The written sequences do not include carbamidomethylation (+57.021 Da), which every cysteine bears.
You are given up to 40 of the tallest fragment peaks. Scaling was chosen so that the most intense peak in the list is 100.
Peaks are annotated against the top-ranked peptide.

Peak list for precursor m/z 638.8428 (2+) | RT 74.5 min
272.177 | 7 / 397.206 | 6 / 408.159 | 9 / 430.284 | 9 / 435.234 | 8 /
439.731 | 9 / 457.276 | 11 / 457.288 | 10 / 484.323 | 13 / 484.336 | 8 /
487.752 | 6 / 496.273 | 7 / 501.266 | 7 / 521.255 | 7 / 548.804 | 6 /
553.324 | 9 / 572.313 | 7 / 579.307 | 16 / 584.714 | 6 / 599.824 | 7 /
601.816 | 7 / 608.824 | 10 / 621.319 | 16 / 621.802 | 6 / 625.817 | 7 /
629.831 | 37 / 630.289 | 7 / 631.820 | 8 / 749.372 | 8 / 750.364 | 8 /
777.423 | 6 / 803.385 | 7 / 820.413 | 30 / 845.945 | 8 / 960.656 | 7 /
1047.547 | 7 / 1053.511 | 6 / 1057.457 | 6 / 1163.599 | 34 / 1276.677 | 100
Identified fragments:
m/z 272.177: y2
m/z 435.234: y3
m/z 457.276: b4
m/z 621.319: y4
m/z 629.831: precursor-H2O^2
m/z 749.372: y5
m/z 803.385: y6-NH3
m/z 820.413: y6
m/z 1163.599: y9
m/z 1276.677: precursor
First choice: IFT[Dehydrated]IAQWYPR
Est. probability: 0.85
Next best: none
Mods: dehydration on T3
Theoretical neutral mass: 1275.6764 Da
Precursor mass error: -4.2 ppm
Intensity explained: 52%
Backbone bonds with an ion: 6 of 9
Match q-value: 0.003
Residues whose order the peaks leave open: F2-I4, P9-R10

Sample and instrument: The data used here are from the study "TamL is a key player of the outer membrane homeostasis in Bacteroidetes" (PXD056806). Taxon: Flavobacterium johnsoniae. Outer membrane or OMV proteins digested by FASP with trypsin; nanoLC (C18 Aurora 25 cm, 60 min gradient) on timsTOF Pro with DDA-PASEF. Experimental condition: medium: CYE medium. Protein digestion was performed with trypsin. Spectra from timsTOF Pro.